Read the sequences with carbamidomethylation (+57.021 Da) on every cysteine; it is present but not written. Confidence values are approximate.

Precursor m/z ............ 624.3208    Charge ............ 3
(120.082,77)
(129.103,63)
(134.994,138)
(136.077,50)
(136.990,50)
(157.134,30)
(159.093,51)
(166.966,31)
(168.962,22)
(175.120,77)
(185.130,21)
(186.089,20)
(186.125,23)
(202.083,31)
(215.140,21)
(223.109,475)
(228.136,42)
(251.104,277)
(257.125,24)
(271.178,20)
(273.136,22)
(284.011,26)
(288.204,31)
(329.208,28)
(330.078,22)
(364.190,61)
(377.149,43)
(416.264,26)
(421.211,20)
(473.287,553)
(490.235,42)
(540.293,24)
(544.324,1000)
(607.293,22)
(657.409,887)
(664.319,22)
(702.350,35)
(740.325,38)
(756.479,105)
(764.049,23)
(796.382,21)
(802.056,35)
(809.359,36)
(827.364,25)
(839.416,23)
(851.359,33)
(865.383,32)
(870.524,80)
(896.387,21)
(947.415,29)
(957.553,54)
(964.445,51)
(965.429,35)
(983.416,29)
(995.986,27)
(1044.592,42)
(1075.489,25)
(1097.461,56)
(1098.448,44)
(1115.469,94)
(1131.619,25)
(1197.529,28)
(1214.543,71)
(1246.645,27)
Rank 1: SYLGGFDSSSNVLAGQLR
How sure: very strong, 99%
PTMs: none; Chemical formula: C81H127N23O28; Share of listed intensity explained: 83%; Organism: Homo sapiens; Order not fixed by the main ion series: S1-Y2, G5-F6
Interpreted peaks: 175.120 (y_1) | 288.204 (y_2) | 416.264 (y_3) | 473.287 (y_4) | 544.324 (y_5) | 657.409 (y_6) | 329.208 (y_6 2+) | 756.479 (y_7) | 870.524 (y_8) | 957.553 (y_9) | 1044.592 (y_10) | 1131.619 (y_11) | 1246.645 (y_12) | 251.104 (b_2) | 364.190 (b_3) | 421.211 (b_4) | 740.325 (b_7) | 827.364 (b_8) | 1115.469 (b_11) | 1214.543 (b_12) | 271.178 (y_2-NH3) | 607.293 (b_6-H2O) | 809.359 (b_8-H2O) | 896.387 (b_9-H2O) | 983.416 (b_10-H2O) | 1097.461 (b_11-H2O) | 1098.448 (b_11-NH3) | 223.109 (a_2) | 157.134 (int LA-CO) | 185.130 (int LA) | 186.089 (int GQ) | 202.083 (int SN) | 228.136 (int LGG) | 257.125 (int AGQ) | 377.149 (int GGFD) | 120.082 (Imm-F) | 136.077 (Imm-Y)

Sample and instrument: Sample source (organism): Homo sapiens. Which fragmentation method? HCD.